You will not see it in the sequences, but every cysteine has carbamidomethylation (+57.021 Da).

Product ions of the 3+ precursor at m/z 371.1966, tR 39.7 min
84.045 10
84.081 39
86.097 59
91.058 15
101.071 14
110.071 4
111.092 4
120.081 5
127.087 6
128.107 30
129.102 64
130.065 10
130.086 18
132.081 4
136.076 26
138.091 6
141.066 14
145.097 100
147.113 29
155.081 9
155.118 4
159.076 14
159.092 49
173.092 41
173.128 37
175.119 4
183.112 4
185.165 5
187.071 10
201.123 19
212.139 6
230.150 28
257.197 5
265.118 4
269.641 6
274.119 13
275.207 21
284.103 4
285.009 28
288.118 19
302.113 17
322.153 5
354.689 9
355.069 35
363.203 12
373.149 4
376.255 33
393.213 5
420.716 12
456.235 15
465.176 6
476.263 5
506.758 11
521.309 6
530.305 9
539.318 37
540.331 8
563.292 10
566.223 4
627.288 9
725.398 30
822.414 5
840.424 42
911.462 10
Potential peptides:
1. VTADWYTKK - 0.99
Elemental formula: C52H78N12O15
Monoisotopic mass: 1110.5710 Da
Intensity explained: 51%
Bonds covered: 8 of 8
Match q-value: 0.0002
Residues the ladder does not order: none
Peak annotations: immonium K-NH3 84.081, y1-H2O 129.102, y1-NH3 130.086, immonium Y 136.076, y1 147.113, immonium W 159.092, a2 173.128, b2-H2O 183.112, b2 201.123, y2-H2O 257.197, y2 275.207, internal TAD 288.118, y5-NH3^2 354.689, y5^2 363.203, internal ADW 373.149, y3 376.255, internal YTK 393.213, y6^2 420.716, y7^2 456.235, internal DWY 465.176, y8^2 506.758, y4-H2O 521.309, y4 539.318, internal DWYT 566.223, y5 725.398, y6-H2O 822.414, y6 840.424, y7 911.462

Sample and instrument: Taxon: Segatella baroniae B14. Experimental condition: strain: B14; material: cells; medium: M2-B. The digest was prepared with trypsin. Fragmentation: HCD; instrument: Q Exactive HF.